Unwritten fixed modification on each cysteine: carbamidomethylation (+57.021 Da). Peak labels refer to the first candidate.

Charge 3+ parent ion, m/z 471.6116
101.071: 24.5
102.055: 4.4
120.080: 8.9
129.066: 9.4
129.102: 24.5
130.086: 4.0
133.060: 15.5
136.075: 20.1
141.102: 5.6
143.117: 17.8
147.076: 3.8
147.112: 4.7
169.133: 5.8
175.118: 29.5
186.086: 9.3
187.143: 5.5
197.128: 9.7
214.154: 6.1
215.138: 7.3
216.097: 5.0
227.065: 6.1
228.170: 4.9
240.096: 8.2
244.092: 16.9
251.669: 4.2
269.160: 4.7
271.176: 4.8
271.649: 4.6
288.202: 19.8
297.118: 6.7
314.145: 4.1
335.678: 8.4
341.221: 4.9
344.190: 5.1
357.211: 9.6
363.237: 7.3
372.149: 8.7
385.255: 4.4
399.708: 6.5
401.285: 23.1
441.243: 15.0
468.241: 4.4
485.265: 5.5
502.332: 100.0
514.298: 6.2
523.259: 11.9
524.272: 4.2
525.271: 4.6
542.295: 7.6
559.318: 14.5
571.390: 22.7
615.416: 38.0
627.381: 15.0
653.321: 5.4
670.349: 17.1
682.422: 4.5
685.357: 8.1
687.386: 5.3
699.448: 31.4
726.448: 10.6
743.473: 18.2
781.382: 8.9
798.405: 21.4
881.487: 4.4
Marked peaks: {"y_1 +R": 175.118, "y_2 +L": 288.202, "y_3 +L": 401.285, "y_4 +T": 502.332, "y_4^2": 251.669, "y_5 +I": 615.416, "y_6 +Q": 743.473, "b_2 +KV": 228.170, "b_3 +E": 357.211, "b_4 +Q": 485.265, "b_5 +G": 542.295, "b_5^2": 271.649, "b_6 +Q": 670.349, "b_6^2": 335.678, "b_7 +Q": 798.405, "b_7^2": 399.708, "y_2-17": 271.176, "y_6-17": 726.448, "y_6-18^2": 363.237, "b_4-17": 468.241, "b_6-17": 653.321, "b_7-17": 781.382, "a_5": 514.298, "int QG": 186.086, "int IT-28": 187.143, "int IT-18": 197.128, "int IT": 215.138, "int QGQ": 314.145, "imm. Q": 101.071, "imm. E": 102.055}
Matches:
1. KVEQGQQITLLR - 99%
Modifications: none | Calculated mass: 1411.8147 Da | Mass error: -1.2 ppm | Matched intensity: 56% | Backbone bonds with an ion: 10 of 11 | Order taken from the database: K1-V2

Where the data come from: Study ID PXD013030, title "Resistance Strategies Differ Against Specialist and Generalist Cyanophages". Sample conditions: organism: Synechococcus; treatment: cyanophage infection. enzyme=trypsin. The instrument was Q Exactive, and the fragmentation method was HCD.